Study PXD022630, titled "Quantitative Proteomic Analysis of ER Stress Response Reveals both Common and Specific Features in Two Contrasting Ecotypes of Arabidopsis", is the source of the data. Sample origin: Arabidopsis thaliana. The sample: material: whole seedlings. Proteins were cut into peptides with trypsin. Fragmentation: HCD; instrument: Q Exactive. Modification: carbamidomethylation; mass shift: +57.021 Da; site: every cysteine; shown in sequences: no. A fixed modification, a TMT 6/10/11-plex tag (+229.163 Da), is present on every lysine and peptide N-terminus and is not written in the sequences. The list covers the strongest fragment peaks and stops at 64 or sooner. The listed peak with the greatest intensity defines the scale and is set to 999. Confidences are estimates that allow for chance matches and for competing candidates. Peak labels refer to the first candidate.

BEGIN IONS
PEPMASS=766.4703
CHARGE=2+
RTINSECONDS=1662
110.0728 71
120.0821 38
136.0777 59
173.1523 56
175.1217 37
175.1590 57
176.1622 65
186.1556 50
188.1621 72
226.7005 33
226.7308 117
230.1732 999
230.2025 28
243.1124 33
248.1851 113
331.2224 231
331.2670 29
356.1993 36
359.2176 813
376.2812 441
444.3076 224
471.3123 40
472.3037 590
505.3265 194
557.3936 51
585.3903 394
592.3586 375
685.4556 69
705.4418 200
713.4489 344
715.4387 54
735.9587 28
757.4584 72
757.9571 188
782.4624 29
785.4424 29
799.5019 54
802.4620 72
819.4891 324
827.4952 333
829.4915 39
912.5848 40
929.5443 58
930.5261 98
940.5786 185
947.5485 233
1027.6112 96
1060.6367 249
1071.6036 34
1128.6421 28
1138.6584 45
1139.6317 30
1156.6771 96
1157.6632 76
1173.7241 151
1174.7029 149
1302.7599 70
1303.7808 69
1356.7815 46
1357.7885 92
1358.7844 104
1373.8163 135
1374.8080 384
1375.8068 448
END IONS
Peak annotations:
376.2812  y1 +K
505.3265  y2 +E
592.3586  y3 +S
705.4418  y4 +L
819.4891  y5 +N
947.5485  y6 +Q
1060.6367  y7 +L
1173.7241  y8 +I
359.2176  b1 +E
472.3037  b2 +I
585.3903  b3 +L
713.4489  b4 +Q
827.4952  b5 +N
940.5786  b6 +L
1027.6112  b7 +S
802.4620  y5-NH3
929.5443  y6-H2O
930.5261  y6-NH3
1139.6317  b8-NH3
331.2224  a1
444.3076  a2
557.3936  a3
685.4556  a4
799.5019  a5
912.5848  a6
757.4584  parent-H2O++
757.9571  parent-NH3++
243.1124  QN internal
356.1993  LQN internal
230.1732  whole tag
Candidate sequences:
1. EILQNLSEK (very strong, 99%)
Calculated mass: 1530.9023 Da
Explained intensity: 72%
Bonds covered: 8 of 8
Observed mass: 1530.926 Da
Order not shown by the fragments: none